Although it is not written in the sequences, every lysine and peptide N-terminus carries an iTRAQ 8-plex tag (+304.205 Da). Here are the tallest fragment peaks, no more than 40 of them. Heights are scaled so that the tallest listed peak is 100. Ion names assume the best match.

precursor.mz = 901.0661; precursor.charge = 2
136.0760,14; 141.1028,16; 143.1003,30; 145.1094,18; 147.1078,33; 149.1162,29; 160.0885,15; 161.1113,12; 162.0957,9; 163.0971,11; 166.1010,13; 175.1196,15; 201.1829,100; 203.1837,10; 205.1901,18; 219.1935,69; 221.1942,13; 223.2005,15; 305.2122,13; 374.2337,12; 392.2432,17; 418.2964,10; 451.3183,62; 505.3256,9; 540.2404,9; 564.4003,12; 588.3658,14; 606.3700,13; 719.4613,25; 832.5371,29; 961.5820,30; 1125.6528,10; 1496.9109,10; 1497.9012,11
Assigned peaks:
ion	m/z
y1 +K	451.3183
y2 +L	564.4003
b1 +S	392.2432
b2 +L	505.3256
b3 +T	606.3700
b4 +L	719.4613
b5 +L	832.5371
b6 +E	961.5820
b3-H2O	588.3658
imm(Y)	136.0760
cleaved tag	305.2122
Peptide call: SLTLLEYLLK
Match probability: 0.99
Close rivals: none in contention
Formula: C71[13C]14H145N17[15N]2O22
Share of listed intensity explained: 33%
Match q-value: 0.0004
Organism: Acanthochromis polyacanthus
Measured neutral mass: 1800.118 Da

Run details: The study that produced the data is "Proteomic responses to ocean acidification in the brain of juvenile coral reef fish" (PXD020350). Taxonomy: Acanthochromis polyacanthus. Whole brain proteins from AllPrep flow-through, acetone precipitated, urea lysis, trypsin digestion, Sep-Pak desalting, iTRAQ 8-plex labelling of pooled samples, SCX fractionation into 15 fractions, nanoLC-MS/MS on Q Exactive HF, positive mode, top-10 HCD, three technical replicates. Sample conditions: material: whole brain; time: juvenile, 5 weeks old; extract: protein, tryptic peptides, SCX fractionated; mixed channels: control and elevated CO2 (short-term, long-term, inter-generational) for sensitive and tolerant parental phenotypes. The proteins underwent trypsin digestion. Spectrometer: Q Exactive HF.